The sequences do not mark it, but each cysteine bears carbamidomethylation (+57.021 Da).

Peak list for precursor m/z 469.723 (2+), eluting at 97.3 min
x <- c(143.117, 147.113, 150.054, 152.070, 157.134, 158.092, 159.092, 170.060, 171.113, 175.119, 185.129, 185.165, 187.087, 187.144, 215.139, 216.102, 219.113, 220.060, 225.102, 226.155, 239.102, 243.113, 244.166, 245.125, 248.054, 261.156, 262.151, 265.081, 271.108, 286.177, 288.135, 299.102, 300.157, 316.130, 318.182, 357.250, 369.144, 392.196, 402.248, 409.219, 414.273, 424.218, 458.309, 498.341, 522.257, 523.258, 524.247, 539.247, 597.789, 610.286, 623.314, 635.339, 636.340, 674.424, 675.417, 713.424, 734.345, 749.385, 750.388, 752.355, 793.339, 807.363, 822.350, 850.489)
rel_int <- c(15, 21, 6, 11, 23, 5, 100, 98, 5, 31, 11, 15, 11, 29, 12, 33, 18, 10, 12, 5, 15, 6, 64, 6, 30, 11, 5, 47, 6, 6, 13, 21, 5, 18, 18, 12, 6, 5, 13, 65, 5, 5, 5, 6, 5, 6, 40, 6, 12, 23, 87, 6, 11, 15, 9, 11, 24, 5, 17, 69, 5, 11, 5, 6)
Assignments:
175.119,y1
262.151,y2
409.219,y3
524.247,y4
623.314,y5
752.355,y6
316.130,b2
158.092,y1-NH3
245.125,y2-NH3
392.196,y3-NH3
734.345,y6-H2O
288.135,a2
159.092,imm W
Top candidate: WEVDFSR (99%)
Mods: none; Monoisotopic mass: 937.4294 Da; Matched intensity: 38%; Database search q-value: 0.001; Cleavage: one end was not made by the enzyme

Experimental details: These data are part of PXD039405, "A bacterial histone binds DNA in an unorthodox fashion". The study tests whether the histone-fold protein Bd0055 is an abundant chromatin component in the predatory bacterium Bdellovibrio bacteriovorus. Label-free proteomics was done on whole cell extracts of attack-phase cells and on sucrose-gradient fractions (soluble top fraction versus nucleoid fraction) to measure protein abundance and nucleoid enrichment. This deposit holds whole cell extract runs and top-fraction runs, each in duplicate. Sample conditions: organism: Bdellovibrio bacteriovorus; material: cells; extract: whole cell extract; method: Q Exactive, HCD, 120 min gradient. Proteolysis was carried out with trypsin. Frag. method: HCD.